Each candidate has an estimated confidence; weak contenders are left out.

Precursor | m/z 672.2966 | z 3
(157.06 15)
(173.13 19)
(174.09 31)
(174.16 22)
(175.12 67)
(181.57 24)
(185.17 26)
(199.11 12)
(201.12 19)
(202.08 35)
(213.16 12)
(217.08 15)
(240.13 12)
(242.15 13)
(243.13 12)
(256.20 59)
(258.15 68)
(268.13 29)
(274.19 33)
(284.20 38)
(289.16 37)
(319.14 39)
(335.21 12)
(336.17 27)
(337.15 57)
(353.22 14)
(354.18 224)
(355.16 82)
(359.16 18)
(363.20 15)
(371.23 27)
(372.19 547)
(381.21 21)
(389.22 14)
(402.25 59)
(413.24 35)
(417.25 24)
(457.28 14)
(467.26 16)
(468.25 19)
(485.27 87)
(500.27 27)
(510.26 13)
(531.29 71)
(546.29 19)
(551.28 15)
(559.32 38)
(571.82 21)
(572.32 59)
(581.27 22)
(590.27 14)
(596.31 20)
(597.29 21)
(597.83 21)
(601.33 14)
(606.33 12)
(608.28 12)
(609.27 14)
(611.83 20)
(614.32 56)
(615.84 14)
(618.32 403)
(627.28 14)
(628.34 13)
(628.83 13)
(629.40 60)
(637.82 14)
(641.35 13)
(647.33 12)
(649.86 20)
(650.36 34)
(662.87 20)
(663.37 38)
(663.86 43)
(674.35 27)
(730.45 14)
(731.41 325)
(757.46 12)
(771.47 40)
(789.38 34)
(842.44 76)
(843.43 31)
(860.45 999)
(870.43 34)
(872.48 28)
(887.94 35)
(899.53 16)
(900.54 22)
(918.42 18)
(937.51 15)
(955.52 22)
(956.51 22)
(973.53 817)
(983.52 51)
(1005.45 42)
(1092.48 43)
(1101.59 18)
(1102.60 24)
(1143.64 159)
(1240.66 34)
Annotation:
y1	175.12
b3	242.15
y3	417.25
y4	546.29
y5	674.35
y6	789.38
y7	918.42
y8	1005.45
y9	1092.48
Peptide call: AGITDYGNMSSEDQELER (prob. 90%)
Modified residues: none
Chemical formula: C81H127N23O35S
Precursor mass error: +4.7 ppm
Share of listed intensity explained: 5%
Bonds covered: 9 of 17
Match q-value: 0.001
Organism: Saccharomyces cerevisiae
Measured neutral mass: 2013.868 Da

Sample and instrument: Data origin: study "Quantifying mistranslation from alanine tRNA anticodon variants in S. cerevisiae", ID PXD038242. The analysed material came from Saccharomyces cerevisiae. The protein sample was treated with trypsin for digestion. Fragment spectra were generated by HCD and measured on Orbitrap Eclipse.